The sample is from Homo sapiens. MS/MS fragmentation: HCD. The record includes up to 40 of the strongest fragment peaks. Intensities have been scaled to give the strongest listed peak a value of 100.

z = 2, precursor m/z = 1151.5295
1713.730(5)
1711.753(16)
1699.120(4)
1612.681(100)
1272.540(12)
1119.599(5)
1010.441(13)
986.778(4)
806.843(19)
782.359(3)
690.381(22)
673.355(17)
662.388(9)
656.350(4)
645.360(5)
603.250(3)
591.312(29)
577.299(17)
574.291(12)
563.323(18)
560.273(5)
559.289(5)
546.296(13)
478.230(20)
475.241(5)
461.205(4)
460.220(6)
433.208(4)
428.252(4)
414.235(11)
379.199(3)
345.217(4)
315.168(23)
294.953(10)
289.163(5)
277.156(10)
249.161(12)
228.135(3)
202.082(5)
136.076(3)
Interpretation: YLSNIVPQDFDNNSGYWNR
Confidence: 99%
Modified residues: none; Elemental formula: C103H144N28O33; Precursor error: -0.3 ppm; Matched intensity: 81%; Bonds covered: 9 of 18; From protein: Nuclease EXOG, mitochondrial (EXOG, Q9Y2C4); Location: 159-177
Annotation: 289.163 is y2 | 475.241 is y3 | 782.359 is y6 | 1010.441 is y8 | 1272.540 is y10 | 1612.681 is y13 | 806.843 is y13++ | 1711.753 is y14 | 277.156 is b2 | 478.230 is b4 | 591.312 is b5 | 690.381 is b6 | 460.220 is b4-H2O | 461.205 is b4-NH3 | 574.291 is b5-NH3 | 673.355 is b6-NH3 | 249.161 is a2 | 563.323 is a5 | 662.388 is a6 | 202.082 is internal SN | 228.135 is internal NI | 315.168 is internal LSN | 414.235 is internal SNIV | 428.252 is internal LSNI | 136.076 is imm. Y